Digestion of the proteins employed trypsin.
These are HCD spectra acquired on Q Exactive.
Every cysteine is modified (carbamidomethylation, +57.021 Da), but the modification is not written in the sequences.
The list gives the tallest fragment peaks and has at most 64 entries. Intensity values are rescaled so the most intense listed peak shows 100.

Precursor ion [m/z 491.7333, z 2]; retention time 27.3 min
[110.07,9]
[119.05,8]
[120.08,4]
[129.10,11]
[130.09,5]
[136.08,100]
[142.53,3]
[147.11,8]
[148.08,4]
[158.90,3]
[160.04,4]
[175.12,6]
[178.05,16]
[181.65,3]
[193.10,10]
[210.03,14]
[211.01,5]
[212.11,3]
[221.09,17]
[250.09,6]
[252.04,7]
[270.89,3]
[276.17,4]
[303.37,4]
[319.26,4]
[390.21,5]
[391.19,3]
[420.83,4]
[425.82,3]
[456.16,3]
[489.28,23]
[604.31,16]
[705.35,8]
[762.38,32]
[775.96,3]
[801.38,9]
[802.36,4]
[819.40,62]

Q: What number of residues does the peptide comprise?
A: Number of residues: 9.

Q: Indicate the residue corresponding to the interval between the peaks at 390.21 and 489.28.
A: Difference 99.07, in line with valine (V) (residue mass 99.07).

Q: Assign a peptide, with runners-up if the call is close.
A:
1. YGGTDVNTR [0.99]

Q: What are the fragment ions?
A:
mz,ion
175.12,y1
276.17,y2
390.21,y3
489.28,y4
604.31,y5
705.35,y6
762.38,y7
819.40,y8
221.09,b2
801.38,y8-H2O
802.36,y8-NH3
193.10,a2
136.08,Y immonium